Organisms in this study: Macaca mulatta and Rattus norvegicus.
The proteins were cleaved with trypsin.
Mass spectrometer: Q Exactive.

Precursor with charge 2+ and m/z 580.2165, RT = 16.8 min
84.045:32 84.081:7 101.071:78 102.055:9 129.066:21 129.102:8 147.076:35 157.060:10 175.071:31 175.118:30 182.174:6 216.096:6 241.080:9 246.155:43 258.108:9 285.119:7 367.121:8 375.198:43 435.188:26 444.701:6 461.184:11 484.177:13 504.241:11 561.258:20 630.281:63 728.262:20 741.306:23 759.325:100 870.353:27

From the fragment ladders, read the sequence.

Precursor (2+) at m/z 580.2165: neutral mass 1158.418 Da.

y-ion ladder, read starting at the C-terminus, from H2O plus a proton (19.018):
y1 175.118: +156.100 = R
y2 246.155: +71.037 = A
y3 375.198: +129.043 = E
y4 504.241: +129.043 = E
y5 561.258: +57.017 = G
y6 728.262: +167.004 = S(+79.97)
Step from the last y ion to MH+: 431.16 = a gap of unknown composition

Combined: [gap 431.16]S[Phospho]GEEAR. These steps give only the mass of each gap.

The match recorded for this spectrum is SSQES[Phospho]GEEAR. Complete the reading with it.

Gap 431.16 -> SSQE (431.165)
Its calculated mass is 1158.419 Da, and the precursor gives 1158.418.

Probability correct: 99%
Fragment matches: {"759.33": "y7-H3PO4", "101.07": "imm(Q)", "630.28": "y6-H3PO4", "375.20": "y3", "246.16": "y2", "147.08": "a2", "84.05": "imm(E-H2O)", "175.07": "b2", "175.12": "y1", "728.26": "y6", "561.26": "y5", "484.18": "y8-H2O^2", "504.24": "y4", "157.06": "b2-H2O", "102.06": "imm(E)", "258.11": "int QE", "285.12": "b3-H2O", "216.10": "int SQ"}